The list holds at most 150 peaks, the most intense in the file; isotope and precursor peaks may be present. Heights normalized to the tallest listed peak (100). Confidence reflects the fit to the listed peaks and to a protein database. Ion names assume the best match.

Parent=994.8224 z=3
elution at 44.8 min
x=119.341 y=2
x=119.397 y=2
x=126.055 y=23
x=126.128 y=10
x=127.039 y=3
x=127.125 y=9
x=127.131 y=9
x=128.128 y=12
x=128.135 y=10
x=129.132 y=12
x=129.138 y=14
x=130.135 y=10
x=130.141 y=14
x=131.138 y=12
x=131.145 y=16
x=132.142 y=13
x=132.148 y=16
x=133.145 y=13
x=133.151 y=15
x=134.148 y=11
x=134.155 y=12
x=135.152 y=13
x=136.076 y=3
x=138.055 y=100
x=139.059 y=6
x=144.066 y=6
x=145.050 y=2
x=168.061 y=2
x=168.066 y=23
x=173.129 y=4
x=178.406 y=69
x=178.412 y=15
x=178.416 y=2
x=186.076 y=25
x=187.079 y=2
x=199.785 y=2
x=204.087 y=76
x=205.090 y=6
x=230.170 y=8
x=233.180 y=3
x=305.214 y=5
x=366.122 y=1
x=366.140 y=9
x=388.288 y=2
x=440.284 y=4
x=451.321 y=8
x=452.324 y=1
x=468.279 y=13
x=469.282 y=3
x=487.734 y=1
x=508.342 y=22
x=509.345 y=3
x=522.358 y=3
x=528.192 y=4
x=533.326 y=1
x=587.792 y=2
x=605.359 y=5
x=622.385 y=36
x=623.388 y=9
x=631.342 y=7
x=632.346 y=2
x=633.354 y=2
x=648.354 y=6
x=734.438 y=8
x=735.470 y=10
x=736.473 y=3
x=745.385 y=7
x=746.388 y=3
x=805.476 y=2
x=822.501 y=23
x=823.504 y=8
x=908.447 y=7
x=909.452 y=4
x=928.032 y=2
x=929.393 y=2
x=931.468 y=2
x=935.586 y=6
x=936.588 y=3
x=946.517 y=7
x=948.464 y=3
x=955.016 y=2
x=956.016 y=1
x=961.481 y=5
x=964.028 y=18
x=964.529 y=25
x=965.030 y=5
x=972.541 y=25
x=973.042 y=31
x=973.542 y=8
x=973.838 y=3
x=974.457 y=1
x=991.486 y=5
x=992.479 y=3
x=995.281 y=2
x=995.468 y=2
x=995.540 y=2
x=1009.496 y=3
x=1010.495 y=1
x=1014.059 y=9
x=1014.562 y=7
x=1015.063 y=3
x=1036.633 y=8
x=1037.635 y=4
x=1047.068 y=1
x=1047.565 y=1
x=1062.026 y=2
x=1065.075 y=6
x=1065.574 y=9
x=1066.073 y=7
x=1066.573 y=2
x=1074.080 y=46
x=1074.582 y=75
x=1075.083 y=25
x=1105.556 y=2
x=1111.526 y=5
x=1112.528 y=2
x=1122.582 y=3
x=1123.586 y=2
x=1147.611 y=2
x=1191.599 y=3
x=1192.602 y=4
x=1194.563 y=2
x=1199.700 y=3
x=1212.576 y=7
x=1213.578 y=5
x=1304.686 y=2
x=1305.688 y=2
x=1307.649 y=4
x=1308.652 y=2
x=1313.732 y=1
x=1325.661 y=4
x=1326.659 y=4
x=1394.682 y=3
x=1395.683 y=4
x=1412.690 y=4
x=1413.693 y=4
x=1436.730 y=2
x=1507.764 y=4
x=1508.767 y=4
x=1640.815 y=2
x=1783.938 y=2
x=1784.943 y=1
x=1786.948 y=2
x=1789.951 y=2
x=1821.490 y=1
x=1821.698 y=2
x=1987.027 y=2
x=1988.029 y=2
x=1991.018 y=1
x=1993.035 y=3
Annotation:
y1 451.321
y2 508.342
y3 622.385
y4 735.470
y5 822.501
y6 935.586
y7 1036.633
y8 1199.700
y9 1313.732
b1 468.279
b2 631.342
b3 745.385
b4 908.447
b5 1009.496
b6 1122.582
b9 1436.730
y3-NH3 605.359
y5-NH3 805.476
b5-H2O 991.486
b6-NH3 1105.556
b7-H2O 1191.599
b8-H2O 1304.686
a1 440.284
oxonium HexNAc fragment 138.055
oxonium HexNAc fragment 144.066
oxonium HexNAc-2H2O 168.066
oxonium HexNAc-H2O 186.076
oxonium HexNAc 204.087
oxonium HexHexNAc 366.140
oxonium Hex2HexNAc 528.192
Y0^2 972.541
Y1^2 1074.080
Imm-Y 136.076
tag ion 305.214
reporter ion 126.128
reporter ion 127.125
reporter ion 127.131
reporter ion 128.128
reporter ion 128.135
reporter ion 129.132
reporter ion 129.138
reporter ion 130.135
reporter ion 130.141
reporter ion 131.138
reporter ion 131.145
reporter ion 132.142
reporter ion 132.148
reporter ion 133.145
reporter ion 133.151
reporter ion 134.148
reporter ion 134.155
reporter ion 135.152
oxonium HexNAc fragment 13C 139.059
oxonium HexNAc-H2O 13C 187.079
oxonium HexNAc 13C 205.090
y1 13C 452.324
b1 13C 469.282
y2 13C 509.345
y3 13C 623.388
b2 13C 632.346
y4 13C 736.473
b3 13C 746.388
y5 13C 823.504
b4 13C 909.452
y6 13C 936.588
Y0^2 13C 973.042
Y0^2 13C2 973.542
b5 13C 1010.495
y7 13C 1037.635
Y1^2 13C 1074.582
Y1^2 13C2 1075.083
b6 13C 1123.586
b7-H2O 13C 1192.602
b8-H2O 13C 1305.688
Possible peptides:
1) [TMTpro]-YYNYTLSINGK[TMTpro] carrying about 1038 Da of N-glycan of unsettled composition - fairly high
Measured neutral mass: 2981.445 Da

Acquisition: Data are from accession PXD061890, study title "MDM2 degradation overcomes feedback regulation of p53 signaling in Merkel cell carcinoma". The sample derives from Homo sapiens. Peptides were produced with trypsin as the protease. Instrument and fragmentation method: Orbitrap Fusion Lumos, HCD.